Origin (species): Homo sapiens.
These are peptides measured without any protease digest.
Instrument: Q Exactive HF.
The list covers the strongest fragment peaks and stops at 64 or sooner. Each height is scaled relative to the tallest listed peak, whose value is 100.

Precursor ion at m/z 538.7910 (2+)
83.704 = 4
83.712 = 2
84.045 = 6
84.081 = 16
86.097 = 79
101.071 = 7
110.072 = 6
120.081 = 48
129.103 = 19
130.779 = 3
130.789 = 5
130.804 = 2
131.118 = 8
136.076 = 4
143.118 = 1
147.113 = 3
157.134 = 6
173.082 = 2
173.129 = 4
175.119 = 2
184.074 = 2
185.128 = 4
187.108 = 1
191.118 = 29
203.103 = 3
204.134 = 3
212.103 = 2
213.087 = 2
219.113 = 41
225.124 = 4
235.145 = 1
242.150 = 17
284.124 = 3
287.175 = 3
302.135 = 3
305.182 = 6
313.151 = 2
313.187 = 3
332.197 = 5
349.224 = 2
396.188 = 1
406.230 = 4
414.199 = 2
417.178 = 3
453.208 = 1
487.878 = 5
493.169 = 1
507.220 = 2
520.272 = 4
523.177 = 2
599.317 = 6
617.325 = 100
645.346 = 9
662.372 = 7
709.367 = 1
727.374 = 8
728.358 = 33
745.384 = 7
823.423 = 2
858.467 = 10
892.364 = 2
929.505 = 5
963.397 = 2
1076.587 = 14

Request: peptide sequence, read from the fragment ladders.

Precursor m/z 538.7910 at 2+ works out to 1075.567 Da neutral mass.

Take water plus a proton (19.018) as the start and read the y series from the C-terminus:
y1 147.113: +128.095 = K
y2 204.134: +57.021 = G
y3 305.182: +101.048 = T
y4 406.230: +101.048 = T
y5 520.272: +114.042 = N
y6 617.325: +97.053 = P
y7 745.384: +128.059 = Q
y8 858.467: +113.083 = L/I
y9 929.505: +71.038 = A
Step from the last y ion to MH+: 147.07 = F

b fragments, read from the N-terminus, starting with one proton (1.007):
b2 219.113: +218.106 = a gap (could be A + F, in either order)
b3 332.197: +113.084 = L/I

Record: peptide FAIQPNTTGK, matched; mass 1075.566 Da, calculated. Caveat: nothing in these steps tells L from I.

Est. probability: 99%
Fragment matches: 84.045 = imm Q-NH3; 84.081 = imm K-NH3; 86.097 = imm L/I; 101.071 = imm Q; 120.081 = imm F; 129.103 = y1-H2O; 147.113 = y1; 157.134 = internal AI-CO; 185.128 = internal AI; 187.108 = y2-NH3; 191.118 = a2; 203.103 = internal TT; 204.134 = y2; 212.103 = internal PN; 219.113 = b2; 242.150 = internal IQ; 287.175 = y3-H2O; 305.182 = y3; 313.151 = internal PNT; 313.187 = internal AIQ; 332.197 = b3; 406.230 = y4; 414.199 = internal PNTT; 520.272 = y5; 599.317 = y6-H2O; 617.325 = y6; 727.374 = y7-H2O; 728.358 = y7-NH3; 745.384 = y7; 858.467 = y8; 929.505 = y9